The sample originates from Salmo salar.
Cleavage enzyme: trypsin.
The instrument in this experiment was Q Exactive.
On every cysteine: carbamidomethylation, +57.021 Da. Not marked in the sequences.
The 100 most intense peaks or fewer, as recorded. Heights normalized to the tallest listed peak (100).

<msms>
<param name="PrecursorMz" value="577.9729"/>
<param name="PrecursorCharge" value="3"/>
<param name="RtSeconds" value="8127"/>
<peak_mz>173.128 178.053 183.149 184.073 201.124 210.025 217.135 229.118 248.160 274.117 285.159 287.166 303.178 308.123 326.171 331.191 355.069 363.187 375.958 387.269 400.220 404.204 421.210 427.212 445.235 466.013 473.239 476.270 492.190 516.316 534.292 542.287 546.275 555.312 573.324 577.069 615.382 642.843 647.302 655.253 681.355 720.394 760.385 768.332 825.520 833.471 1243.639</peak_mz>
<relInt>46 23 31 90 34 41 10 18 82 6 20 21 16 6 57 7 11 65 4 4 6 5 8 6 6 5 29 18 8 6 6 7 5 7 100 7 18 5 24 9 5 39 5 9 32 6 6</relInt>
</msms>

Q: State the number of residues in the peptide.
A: A total of 15 residues.

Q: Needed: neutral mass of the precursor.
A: 1730.897 Da [(m/z − 1.00728) × 3].

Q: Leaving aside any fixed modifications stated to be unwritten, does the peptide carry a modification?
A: Yes, namely deamidation on N13.

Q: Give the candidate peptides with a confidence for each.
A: {"ISMFSGYLLFPIN(+0.98)TK": "99%"}

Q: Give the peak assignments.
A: y5 (573.324), y2 (248.160), y3 (363.187), internal PIN(+0.98) (326.171), a2 (173.128), y6 (720.394), b2 (201.124), internal FPIN(+0.98) (473.239), y5^2+ (287.166), internal IN(+0.98) (229.118), y4 (476.270), b7-H2O (768.332), internal SGYL (421.210), y9^2+ (555.312), internal SGY (308.123), y7 (833.471)

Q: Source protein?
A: Cerebellin-2 (LOC123727253, A0ABM3CYA5), residues 215 to 229.

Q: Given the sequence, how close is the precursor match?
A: The deviation from the calculated m/z of 577.9724 is +0.9 ppm.